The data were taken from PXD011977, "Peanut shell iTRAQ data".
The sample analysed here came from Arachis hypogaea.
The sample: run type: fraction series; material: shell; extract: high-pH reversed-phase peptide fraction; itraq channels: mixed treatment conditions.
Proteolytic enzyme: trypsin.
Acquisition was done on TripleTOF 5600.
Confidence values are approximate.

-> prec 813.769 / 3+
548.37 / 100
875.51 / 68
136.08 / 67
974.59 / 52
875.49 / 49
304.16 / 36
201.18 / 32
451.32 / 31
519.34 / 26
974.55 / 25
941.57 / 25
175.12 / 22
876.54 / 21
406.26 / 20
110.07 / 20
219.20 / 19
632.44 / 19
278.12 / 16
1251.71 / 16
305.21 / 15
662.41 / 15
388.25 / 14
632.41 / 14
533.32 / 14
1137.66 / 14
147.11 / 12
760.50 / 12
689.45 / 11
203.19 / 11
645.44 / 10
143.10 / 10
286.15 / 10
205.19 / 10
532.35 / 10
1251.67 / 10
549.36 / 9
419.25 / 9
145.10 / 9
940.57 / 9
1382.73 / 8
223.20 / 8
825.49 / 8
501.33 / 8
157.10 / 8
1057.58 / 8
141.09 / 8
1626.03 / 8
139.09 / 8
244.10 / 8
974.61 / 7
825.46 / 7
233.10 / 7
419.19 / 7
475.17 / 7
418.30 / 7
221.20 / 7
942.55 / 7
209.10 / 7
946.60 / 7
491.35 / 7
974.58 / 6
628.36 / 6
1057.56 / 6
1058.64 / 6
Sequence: (itraq8)-TLLGADVYNMTMYNPK(itraq8)
Reliability: 99%
Mods: an iTRAQ 8-plex tag on the N-terminus and an iTRAQ 8-plex tag on K16
Theoretical neutral mass: 2438.2799 Da
Share of listed intensity explained: 42%
Bonds covered: 14 of 15
Neutral mass: 2438.285 Da
Residues the ladder does not order: T11-M12
Annotation:
m/z 548.37: y2
m/z 875.51: b6
m/z 136.08: Imm-Y
m/z 451.32: y1
m/z 519.34: b2
m/z 406.26: b1
m/z 632.44: b3
m/z 305.21: cleaved tag
m/z 662.41: y3
m/z 1137.66: b8
m/z 760.50: b5
m/z 689.45: b4
m/z 1251.67: b9
m/z 1382.73: b10
m/z 501.33: b2-H2O
m/z 825.46: y4
m/z 491.35: a2
m/z 974.58: b7
m/z 1057.56: y6